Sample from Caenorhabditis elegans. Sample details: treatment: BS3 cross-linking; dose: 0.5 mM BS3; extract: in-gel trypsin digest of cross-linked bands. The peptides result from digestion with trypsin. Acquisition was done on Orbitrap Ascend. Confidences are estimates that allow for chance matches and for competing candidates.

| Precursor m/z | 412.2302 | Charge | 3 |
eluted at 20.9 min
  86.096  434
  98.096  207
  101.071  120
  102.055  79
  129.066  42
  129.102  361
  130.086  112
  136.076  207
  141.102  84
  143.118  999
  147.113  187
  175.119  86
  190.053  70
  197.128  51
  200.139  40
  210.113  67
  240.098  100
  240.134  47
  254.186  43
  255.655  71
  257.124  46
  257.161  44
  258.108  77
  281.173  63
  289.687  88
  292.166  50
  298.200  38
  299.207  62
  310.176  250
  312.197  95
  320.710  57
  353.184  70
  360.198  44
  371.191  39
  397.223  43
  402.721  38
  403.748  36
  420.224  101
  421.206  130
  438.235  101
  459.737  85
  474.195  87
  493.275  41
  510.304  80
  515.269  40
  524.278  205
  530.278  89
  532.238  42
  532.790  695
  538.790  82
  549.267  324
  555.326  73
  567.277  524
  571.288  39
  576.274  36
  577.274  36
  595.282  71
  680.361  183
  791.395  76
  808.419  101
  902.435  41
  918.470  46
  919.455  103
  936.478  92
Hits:
* [Carbamidomethyl]-IKQQIEQYK - 80%
* something unlisted - 20%
Identified fragments:
86.096,imm L/I
101.071,imm Q
102.055,imm E
129.102,y1-H2O
130.086,y1-NH3
136.076,imm Y
141.102,b2-H2O^2
143.118,a1
147.113,y1
240.098,EQ-H2O internal
257.124,QQ internal
257.161,KQ internal
258.108,EQ internal
292.166,y2-H2O
299.207,b2
310.176,y2
353.184,QIE-H2O internal
371.191,QIE internal
420.224,y3-H2O
421.206,y3-NH3
438.235,y3
459.737,y7-H2O^2
524.278,y8-NH3^2
532.790,y8^2
549.267,y4-H2O
555.326,b4
567.277,y4
680.361,y5
791.395,y6-NH3
808.419,y6
918.470,y7-H2O
919.455,y7-NH3
936.478,y7